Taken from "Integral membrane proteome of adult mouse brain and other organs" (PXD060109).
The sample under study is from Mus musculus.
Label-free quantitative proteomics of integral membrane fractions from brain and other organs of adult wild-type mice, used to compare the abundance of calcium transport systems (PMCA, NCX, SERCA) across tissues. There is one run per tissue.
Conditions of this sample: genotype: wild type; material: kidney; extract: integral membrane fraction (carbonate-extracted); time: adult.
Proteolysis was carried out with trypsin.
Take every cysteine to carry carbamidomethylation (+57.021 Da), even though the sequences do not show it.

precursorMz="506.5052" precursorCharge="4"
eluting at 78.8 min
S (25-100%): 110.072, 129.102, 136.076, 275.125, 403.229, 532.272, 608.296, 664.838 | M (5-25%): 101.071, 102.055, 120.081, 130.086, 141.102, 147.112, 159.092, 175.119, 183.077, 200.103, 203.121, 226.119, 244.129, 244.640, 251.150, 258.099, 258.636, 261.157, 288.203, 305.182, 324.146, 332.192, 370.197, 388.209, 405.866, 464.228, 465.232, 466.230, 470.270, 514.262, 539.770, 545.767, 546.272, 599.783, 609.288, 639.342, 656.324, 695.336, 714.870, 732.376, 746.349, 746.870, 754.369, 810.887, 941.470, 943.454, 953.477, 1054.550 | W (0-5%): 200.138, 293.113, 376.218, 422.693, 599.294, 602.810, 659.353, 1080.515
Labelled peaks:
  136.076 imm Y
  608.296 b10²⁺
  275.125 b2
  110.072 imm H
  664.838 b11²⁺
  129.102 y1-H2O
  532.272 y5
  403.229 y4
  261.157 y2
  147.112 y1
  102.055 imm E
  370.197 b3-H2O
  130.086 y1-NH3
  332.192 y3
  470.270 DVRV internal
  514.262 y5-H2O
  695.336 y6
  599.783 b10-NH3²⁺
  639.342 y11²⁺
  405.866 b10³⁺
  810.887 b13²⁺
  656.324 b11-NH3²⁺
  251.150 HL internal
  244.129 y2-NH3
  754.369 y13²⁺
  101.071 imm Q
  388.209 b3
  258.636 b4²⁺
  293.113 YE internal
  599.294 b10-H2O²⁺
Top hit: HHLQDDVRVDLYEAANK
Chance of being right: 0.99
Other contenders: none found
Elemental formula: C87H135N27O29
Calculated monoisotopic mass: 2021.9919 Da
Share of listed intensity explained: 68%
Source protein: Prostaglandin E synthase 2 (Ptges2, Q8BWM0)
Protein's organism: Mus musculus
Stretches of unproven order: V7-D10